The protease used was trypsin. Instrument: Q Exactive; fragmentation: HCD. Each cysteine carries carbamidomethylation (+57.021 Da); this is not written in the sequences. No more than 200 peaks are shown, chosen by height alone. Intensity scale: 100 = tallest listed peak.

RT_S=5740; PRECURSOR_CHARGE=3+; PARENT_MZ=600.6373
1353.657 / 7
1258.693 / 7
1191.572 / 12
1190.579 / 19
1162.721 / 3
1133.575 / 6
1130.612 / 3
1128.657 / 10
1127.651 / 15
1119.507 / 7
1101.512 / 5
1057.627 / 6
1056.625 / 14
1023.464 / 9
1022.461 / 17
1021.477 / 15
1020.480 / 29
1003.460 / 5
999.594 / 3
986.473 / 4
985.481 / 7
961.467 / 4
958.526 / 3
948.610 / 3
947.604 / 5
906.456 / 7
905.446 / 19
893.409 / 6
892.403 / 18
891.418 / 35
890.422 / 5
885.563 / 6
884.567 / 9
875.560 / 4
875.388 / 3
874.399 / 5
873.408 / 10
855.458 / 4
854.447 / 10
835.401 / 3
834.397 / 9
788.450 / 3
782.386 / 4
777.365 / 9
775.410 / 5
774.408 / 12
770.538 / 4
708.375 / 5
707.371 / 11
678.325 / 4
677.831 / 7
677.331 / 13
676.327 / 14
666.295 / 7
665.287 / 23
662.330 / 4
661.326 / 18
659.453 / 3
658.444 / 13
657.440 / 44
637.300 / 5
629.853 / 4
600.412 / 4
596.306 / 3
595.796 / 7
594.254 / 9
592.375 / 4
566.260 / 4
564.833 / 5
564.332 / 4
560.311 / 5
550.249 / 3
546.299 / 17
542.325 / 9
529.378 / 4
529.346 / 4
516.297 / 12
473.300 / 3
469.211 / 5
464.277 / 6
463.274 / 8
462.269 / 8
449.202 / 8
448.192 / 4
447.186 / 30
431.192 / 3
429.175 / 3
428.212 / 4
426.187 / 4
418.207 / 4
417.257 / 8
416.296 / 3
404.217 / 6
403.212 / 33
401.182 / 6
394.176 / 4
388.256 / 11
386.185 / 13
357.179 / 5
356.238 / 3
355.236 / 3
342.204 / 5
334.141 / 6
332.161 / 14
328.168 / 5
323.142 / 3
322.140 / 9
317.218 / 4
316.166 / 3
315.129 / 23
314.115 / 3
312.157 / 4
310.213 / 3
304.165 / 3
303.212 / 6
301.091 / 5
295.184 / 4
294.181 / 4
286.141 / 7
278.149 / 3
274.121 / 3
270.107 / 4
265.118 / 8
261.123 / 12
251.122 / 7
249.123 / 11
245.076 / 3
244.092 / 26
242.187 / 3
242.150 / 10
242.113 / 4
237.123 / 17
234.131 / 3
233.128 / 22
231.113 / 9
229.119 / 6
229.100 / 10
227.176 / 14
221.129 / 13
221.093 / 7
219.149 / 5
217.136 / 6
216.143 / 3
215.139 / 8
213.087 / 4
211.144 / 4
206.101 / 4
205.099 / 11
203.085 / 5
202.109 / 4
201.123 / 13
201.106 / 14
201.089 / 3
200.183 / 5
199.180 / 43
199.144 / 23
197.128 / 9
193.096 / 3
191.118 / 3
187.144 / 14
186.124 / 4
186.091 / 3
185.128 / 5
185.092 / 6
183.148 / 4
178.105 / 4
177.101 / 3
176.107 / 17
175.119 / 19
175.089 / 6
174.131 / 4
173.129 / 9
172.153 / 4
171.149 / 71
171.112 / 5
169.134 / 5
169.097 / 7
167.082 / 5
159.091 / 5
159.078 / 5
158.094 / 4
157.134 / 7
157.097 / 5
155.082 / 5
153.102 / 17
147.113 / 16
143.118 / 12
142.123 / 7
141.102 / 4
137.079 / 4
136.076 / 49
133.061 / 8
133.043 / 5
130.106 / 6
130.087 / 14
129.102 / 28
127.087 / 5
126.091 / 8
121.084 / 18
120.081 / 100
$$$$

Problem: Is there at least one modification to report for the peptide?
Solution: No modifications to list.

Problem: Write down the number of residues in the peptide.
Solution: Length: 15 residues.

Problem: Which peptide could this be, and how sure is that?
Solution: VVFTYGIDMLDENRK, probability 99%

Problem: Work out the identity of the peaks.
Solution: 120.081 = Imm-F | 171.149 = a2 | 136.076 = Imm-Y | 1020.480 = y8 | 129.102 = y1-H2O | 199.144 = b2 | 905.446 = y7 | 1190.579 = y10 | 121.084 = Imm-F M+1 | 661.326 = y5 | 546.299 = y4 | 147.113 = y1 | 1021.477 = y8 M+1 | 130.087 = y1-NH3 | 774.408 = y6 | 1191.572 = y10 M+1 | 322.140 = int TYG | 449.202 = int YGID | 417.257 = y3 | 1353.657 = y11 | 286.141 = int GID | 906.456 = y7 M+1 | 595.796 = y10(2+) | 130.106 = y1-H2O M+1 | 303.212 = y2 | 1133.575 = y9 | 469.211 = int FTYG | 1003.460 = y8-NH3 | 775.410 = y6 M+1 | 137.079 = Imm-Y M+1 | 662.330 = y5 M+1 | 172.153 = a2 M+1 | 323.142 = int TYG M+1

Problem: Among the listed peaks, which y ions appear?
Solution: y1, y2, y3, y4, y5, y6, y7, y8, y9, y10 and y11.